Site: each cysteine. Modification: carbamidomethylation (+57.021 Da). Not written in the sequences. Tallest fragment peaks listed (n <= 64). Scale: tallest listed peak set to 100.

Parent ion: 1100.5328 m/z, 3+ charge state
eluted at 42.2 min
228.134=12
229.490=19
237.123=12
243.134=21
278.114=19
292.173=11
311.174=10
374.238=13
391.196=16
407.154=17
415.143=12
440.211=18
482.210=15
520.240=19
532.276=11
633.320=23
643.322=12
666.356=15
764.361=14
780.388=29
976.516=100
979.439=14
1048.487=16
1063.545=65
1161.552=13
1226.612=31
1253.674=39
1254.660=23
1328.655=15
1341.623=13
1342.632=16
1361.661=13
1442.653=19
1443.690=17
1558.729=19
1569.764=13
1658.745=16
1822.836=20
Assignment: LEYNLMNTSLISVYTDDTYSPVNEYNIK (high)
Chemical formula: C147H223N33O51S; Explained intensity: 66%; Backbone bonds with an ion: 13 of 27; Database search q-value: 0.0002; Observed mass: 3298.577 Da; Stretches of unproven order: L1-E2, Y3-N4, N7-T8, S9-Y14, T15-D16, D17-T18, P21-V22, E24-Y25, N26-K28
Interpreted peaks: 228.134 (internal NL); 243.134 (b2); 278.114 (internal YN); 374.238 (y3); 391.196 (internal YNL); 407.154 (internal EYN); 440.211 (internal PVNE); 520.240 (b4); 532.276 (y9 2+); 633.320 (b5); 666.356 (y5); 764.361 (b6); 780.388 (y6); 976.516 (y8); 979.439 (b8); 1048.487 (b9-H2O); 1063.545 (y9); 1161.552 (b10-H2O); 1226.612 (y10); 1361.661 (b12-H2O); 1442.653 (y12); 1658.745 (y14)

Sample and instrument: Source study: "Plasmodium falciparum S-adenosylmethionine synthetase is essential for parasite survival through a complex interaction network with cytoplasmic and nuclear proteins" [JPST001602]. Conditions of this sample: organism: Plasmodium falciparum; strain: NF54; extract: streptavidin pull-down of biotinylated proteins; method: nanoLC-MS/MS Orbitrap Exploris 480 DDA positive mode. The proteins had been digested by trypsin. Fragmentation technique: HCD.